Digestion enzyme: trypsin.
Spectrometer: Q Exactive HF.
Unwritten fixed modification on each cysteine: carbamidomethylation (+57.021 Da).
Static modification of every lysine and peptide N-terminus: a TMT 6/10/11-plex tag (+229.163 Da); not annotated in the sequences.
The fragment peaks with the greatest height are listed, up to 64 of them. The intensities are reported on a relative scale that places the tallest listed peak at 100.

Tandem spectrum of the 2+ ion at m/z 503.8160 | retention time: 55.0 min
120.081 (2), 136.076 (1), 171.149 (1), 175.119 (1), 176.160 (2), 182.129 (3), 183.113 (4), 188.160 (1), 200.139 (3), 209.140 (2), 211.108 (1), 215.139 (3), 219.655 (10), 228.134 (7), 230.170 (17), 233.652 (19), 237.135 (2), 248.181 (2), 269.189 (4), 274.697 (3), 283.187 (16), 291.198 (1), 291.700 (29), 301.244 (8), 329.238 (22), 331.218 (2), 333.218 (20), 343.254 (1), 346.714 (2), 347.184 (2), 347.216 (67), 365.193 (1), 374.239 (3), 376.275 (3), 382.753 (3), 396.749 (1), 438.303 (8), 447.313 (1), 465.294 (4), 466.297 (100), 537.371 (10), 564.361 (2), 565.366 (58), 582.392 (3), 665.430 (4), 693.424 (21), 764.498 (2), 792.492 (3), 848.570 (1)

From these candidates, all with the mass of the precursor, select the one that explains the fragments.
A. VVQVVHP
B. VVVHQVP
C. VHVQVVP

The answer is C.

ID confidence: probable, 85%
Fragment matches: internal-VQ-CO 200.139, internal-HV-CO 209.140, y2 215.139, internal-VQ 228.134, intact tag 230.170, internal-HV 237.135, a1 301.244, b1 329.238, b4²⁺ 347.216, internal-HVQ 365.193, b5²⁺ 396.749, a2 438.303, b2 466.297, a3 537.371, b3 565.366, a4 665.430, b4 693.424, a5 764.498, b5 792.492